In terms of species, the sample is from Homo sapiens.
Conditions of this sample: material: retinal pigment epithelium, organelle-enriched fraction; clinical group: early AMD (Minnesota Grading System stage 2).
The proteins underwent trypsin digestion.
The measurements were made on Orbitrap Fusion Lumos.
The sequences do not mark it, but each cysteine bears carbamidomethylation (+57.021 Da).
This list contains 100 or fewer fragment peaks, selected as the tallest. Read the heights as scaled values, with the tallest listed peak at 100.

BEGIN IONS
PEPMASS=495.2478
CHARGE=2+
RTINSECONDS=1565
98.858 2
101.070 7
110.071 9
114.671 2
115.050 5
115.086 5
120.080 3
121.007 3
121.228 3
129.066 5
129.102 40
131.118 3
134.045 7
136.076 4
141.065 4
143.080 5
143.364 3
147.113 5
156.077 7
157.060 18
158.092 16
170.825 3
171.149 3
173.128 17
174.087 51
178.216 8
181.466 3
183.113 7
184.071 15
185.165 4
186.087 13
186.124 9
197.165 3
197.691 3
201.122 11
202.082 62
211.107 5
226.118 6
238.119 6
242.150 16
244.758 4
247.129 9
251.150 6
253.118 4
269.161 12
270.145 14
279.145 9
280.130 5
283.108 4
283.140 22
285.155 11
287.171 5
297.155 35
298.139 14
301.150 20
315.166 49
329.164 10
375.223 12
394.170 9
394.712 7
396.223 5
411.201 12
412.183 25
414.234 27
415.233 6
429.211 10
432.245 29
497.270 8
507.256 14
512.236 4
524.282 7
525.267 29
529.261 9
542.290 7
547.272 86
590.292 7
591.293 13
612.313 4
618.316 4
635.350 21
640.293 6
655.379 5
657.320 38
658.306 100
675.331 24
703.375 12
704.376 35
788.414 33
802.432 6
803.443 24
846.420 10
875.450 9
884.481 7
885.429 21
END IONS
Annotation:
| m/z | ion |
|---|---|
| 134.045 | y1 +D |
| 247.129 | y2 +L |
| 375.223 | y3 +K |
| 432.245 | y4 +G |
| 547.272 | y5 +N(deam) |
| 675.331 | y6 +Q |
| 788.414 | y7 +L |
| 394.712 | y7²⁺ |
| 875.450 | y8 +S |
| 202.082 | b2 +NS |
| 315.166 | b3 +L |
| 414.234 | y4-H2O |
| 529.261 | y5-H2O |
| 657.320 | y6-H2O |
| 658.306 | y6-NH3 |
| 329.164 | y6-H2O²⁺ |
| 184.071 | b2-H2O |
| 297.155 | b3-H2O |
| 298.139 | b3-NH3 |
| 174.087 | a2 |
| 287.171 | a3 |
| 173.128 | SL-CO internal |
| 183.113 | SL-H2O internal |
| 186.124 | GK internal |
| 201.122 | SL internal |
| 242.150 | LQ internal |
| 301.150 | N(deam)GK internal |
| 429.211 | QN(deam)GK internal |
| 101.070 | immonium Q |
Best match: NSLQN(deam)GKLD (confidence 0.99)
Modified residues: deamidation on N5
Chemical formula: C40H68N12O17
Mass error: -1.5 ppm
Share of listed intensity explained: 55%
Protein's organism: Homo sapiens
Order taken from the database: none